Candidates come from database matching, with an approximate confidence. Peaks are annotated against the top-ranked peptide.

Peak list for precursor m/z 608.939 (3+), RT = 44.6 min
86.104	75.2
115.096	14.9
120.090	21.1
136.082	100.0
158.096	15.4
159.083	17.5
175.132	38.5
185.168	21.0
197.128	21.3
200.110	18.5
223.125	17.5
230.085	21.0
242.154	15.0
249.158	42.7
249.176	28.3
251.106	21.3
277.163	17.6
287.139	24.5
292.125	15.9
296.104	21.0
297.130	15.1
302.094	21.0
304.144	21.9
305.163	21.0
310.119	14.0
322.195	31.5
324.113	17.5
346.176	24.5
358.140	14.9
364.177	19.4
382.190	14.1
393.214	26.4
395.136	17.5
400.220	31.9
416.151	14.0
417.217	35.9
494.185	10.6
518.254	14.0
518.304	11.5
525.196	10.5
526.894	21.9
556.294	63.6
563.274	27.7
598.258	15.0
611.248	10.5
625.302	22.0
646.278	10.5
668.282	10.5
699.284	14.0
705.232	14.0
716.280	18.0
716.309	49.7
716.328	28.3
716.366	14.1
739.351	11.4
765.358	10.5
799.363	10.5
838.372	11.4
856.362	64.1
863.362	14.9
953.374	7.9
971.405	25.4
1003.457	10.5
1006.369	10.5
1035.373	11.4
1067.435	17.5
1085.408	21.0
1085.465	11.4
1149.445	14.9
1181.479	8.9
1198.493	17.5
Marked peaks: 322.20 -> y2; 393.21 -> y3; 556.29 -> y4; 716.33 -> y5; 863.36 -> y6; 1035.37 -> y8; 1149.45 -> y9; 856.36 -> y14++; 277.16 -> b2; 364.18 -> b3; 563.27 -> b5; 158.10 -> y1-NH3; 305.16 -> y2-NH3; 699.28 -> y5-NH3; 799.36 -> y6-CH4SO; 971.41 -> y8-CH4SO; 346.18 -> b3-H2O; 417.22 -> b4-H2O; 249.16 -> a2; 287.14 -> internal SAQ; 395.14 -> internal C[Carbamidomethyl]YA; 400.22 -> internal SAQI
What it could be:
* IYSAQINDGM[Oxidation]C[Carbamidomethyl]YAFR (0.99)
PTMs: oxidation on M10 and carbamidomethylation on C11 | Calculated mass: 1823.7971 Da | Matched intensity: 38% | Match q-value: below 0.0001 | Order not shown by the fragments: A4-Q5, D8-G9, F14-R15

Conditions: Conditions of this sample: organism: Helicobacter pylori. Proteolysis: trypsin.